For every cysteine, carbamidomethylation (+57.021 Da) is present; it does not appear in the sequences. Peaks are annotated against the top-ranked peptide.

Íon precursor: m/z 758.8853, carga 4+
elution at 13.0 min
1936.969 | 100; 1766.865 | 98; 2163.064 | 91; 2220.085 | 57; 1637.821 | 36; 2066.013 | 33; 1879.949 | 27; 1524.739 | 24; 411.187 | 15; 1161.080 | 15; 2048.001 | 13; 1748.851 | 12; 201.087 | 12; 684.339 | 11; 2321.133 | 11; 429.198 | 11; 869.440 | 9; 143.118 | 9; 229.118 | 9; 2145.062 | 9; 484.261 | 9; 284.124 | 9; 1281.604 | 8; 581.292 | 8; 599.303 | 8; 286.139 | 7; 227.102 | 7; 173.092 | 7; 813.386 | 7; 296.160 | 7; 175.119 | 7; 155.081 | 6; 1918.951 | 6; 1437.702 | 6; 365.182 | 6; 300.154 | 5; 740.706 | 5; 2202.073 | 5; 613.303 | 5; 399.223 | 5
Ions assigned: 175.119 [y1+]; 484.261 [y4+]; 613.303 [y5+]; 684.339 [y6+]; 813.386 [y7+]; 1281.604 [y11+]; 1437.702 [y12+]; 1524.739 [y13+]; 1637.821 [y14+]; 1766.865 [y15+]; 1879.949 [y16+]; 1936.969 [y17+]; 2066.013 [y18+]; 2163.064 [y19+]; 2220.085 [y20+]; 740.706 [y20+++]; 2321.133 [y21+]; 1161.080 [y21++]; 201.087 [b2+]; 429.198 [b4+]; 599.303 [b6+]; 1748.851 [y15-H2O+]; 1918.951 [y17-H2O+]; 2048.001 [y18-H2O+]; 2145.062 [y19-H2O+]; 2202.073 [y20-H2O+]; 296.160 [b3-H2O+]; 411.187 [b4-H2O+]; 581.292 [b6-H2O+]; 173.092 [a2+]; 155.081 [internal-GP]; 227.102 [internal-PE]; 229.118 [internal-LD]; 284.124 [internal-GPE]; 286.139 [internal-DLG]; 300.154 [internal-ALD]; 399.223 [internal-LDLG]
Possible peptides:
- EALDLGITGPEGIEISRPEELEAEATHR - high
Modifications: none | Elemental formula: C129H210N36O48 | Precursor mass error: +0.7 ppm | Bond coverage: 19 of 27 | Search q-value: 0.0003 | Order not shown by the fragments: E1-A2, L3-D4, L5-G6, P18-L21, A25-H27

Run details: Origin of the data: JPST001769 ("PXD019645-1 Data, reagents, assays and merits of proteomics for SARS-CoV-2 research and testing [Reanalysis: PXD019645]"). The protease here was trypsin. MS instrument: Orbitrap Fusion Lumos.